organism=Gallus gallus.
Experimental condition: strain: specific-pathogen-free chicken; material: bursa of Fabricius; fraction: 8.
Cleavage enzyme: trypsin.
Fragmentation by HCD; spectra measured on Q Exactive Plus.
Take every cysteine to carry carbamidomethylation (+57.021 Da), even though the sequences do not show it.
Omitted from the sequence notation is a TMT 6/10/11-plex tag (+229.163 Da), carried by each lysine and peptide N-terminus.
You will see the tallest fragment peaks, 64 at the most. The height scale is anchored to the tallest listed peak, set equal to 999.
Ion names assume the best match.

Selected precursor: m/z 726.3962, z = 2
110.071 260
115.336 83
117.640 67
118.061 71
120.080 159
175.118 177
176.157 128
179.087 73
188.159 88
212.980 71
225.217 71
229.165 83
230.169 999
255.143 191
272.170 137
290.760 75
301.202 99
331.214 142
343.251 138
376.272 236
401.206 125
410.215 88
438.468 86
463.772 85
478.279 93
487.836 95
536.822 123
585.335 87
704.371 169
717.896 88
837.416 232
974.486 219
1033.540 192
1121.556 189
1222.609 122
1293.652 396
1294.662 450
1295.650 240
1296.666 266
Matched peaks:
175.118 → y1 +R
272.170 → y2 +P
974.486 → y10
1121.556 → y11 +F
331.214 → b1 +T
478.279 → b2 +F
837.416 → b7
1033.540 → b9 +PV
255.143 → y2-NH3
120.080 → immonium F
230.169 → intact tag
Putative peptide: TFGGGTSPVFPR
How sure: very high
Lower-ranked matches: n/a
Molecular formula: C64[13C]4H103N16[15N]O18
Calculated monoisotopic mass: 1450.7772 Da
Mass error: +0.5 ppm
Backbone bonds with an ion: 6 of 11
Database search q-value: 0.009
Measured neutral mass: 1450.778 Da
Order not fixed by the main ion series: G3-S7, P8-V9